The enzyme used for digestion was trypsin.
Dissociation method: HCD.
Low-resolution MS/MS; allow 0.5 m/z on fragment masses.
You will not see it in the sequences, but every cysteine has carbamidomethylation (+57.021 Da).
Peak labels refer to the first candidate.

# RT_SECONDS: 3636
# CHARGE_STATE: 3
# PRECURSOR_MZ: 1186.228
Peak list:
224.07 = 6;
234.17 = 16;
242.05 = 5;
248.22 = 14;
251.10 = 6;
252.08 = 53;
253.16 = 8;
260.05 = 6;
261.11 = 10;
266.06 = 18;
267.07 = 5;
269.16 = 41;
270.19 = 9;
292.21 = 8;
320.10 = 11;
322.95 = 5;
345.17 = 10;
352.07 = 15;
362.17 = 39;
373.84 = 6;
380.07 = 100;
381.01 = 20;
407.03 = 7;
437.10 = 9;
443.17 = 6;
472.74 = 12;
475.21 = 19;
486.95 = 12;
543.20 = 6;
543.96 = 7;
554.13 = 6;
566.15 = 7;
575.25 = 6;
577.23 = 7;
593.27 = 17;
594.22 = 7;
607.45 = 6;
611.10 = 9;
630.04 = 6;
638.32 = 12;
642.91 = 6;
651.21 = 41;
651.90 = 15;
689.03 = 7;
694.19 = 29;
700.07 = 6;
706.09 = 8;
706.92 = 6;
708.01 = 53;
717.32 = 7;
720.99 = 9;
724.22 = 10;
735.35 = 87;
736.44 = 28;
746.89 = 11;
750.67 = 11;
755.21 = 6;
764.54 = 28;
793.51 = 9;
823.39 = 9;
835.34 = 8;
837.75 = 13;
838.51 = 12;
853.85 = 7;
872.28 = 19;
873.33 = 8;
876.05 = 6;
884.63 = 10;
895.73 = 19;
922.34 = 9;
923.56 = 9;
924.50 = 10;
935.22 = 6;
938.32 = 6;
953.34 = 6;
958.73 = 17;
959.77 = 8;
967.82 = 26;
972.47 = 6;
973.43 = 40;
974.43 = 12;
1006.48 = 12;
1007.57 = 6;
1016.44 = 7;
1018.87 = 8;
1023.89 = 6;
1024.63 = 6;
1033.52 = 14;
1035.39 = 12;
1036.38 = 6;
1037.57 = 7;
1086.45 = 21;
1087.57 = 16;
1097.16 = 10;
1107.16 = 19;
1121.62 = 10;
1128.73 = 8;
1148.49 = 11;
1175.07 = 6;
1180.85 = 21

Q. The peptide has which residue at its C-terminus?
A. Lysine, written K.

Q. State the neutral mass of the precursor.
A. 3555.662 Da, which is the difference m/z − 1.00728 multiplied by 3.

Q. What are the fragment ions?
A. [(248.22, "y2 +TK"), (362.17, "y3 +N"), (475.21, "y4 +I"), (638.32, "y5 +Y"), (735.35, "y6 +P"), (872.28, "y7 +H"), (973.43, "y8 +T"), (1086.45, "y9 +I"), (884.63, "y15²⁺"), (1128.73, "y19²⁺"), (1148.49, "y29³⁺"), (252.08, "b3 +GGH"), (380.07, "b4 +Q"), (835.34, "b8"), (972.47, "b9 +H"), (543.20, "b10²⁺ +I"), (651.21, "b12²⁺ +TD"), (708.01, "b13²⁺ +L"), (764.54, "b14²⁺ +L"), (837.75, "b15²⁺ +F"), (717.32, "y6-H2O"), (224.07, "a3"), (352.07, "a4 or b7-H2O²⁺"), (746.89, "y12²⁺ or y19-H2O³⁺"), (895.73, "b16²⁺ or b24³⁺"), (381.01, "b4+i"), (736.44, "y6+i"), (873.33, "y7+i"), (974.43, "y8+i"), (1087.57, "y9+i")]

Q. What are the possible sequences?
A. {"GGHQPEDNHITDLLFDGSMFMQITHPYINTK": "very strong, 99%"}

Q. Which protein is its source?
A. Hydroxymethylpyrimidine/phosphomethylpyrimidine kinase (thiD, O31620), residues 176 to 206.

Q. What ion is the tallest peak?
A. At m/z 380.07: b4, corresponding to the first 4 residues (GGHQ), charge 1+.

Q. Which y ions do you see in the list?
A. y2, y3, y4, y5, y6, y7, y8, y9, y15, y19 and y29.

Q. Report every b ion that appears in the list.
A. b3, b4, b8, b9, b10, b12, b13, b14 and b15.